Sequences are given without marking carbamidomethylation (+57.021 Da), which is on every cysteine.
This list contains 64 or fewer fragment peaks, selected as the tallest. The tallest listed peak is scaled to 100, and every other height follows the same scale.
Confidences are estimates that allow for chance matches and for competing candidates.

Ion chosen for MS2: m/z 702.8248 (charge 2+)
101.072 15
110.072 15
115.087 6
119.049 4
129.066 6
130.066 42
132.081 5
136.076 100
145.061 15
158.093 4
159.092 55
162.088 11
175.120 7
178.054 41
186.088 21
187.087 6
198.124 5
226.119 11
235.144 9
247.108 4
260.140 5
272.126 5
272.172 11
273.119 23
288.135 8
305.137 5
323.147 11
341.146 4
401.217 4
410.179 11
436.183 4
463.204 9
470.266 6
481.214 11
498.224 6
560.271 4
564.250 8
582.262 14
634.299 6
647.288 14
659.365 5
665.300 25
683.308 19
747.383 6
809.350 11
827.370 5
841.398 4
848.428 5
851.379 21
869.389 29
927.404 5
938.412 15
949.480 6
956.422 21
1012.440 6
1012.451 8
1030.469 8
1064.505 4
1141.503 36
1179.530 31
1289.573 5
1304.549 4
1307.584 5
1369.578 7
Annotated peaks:
175.12	y1 +R
634.30	y5
747.38	y6 +L
848.43	y7 +T
949.48	y8 +T
1064.51	y9 +D
1179.53	y10 +D
1307.58	y11 +Q
226.12	b2 +PQ
341.15	b3 +D
158.09	y1-NH3
1289.57	y11-H2O
1012.44	b9-H2O
198.12	a2
101.07	Q immonium
Potential peptides:
- PQDDTTLQMAER	90%
Precursor mass error: -0.0 ppm
Explained intensity: 14%
Bond coverage: 8 of 11
Taxon: Enterobacter cloacae
Precursor neutral mass: 1403.635 Da
Residues the ladder does not order: Q8-E11

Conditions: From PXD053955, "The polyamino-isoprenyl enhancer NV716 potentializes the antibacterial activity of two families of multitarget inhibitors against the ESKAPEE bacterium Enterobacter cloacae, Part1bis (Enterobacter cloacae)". The sample under study is from Enterobacter cloacae. Conditions of this sample: strain: ATCC 23355; material: cell lysate; extract: streptavidin enrichment of click-labelled proteins. The digesting enzyme was trypsin. Recorded on Q Exactive Plus. Note that fragments of known charge are reported as if singly charged.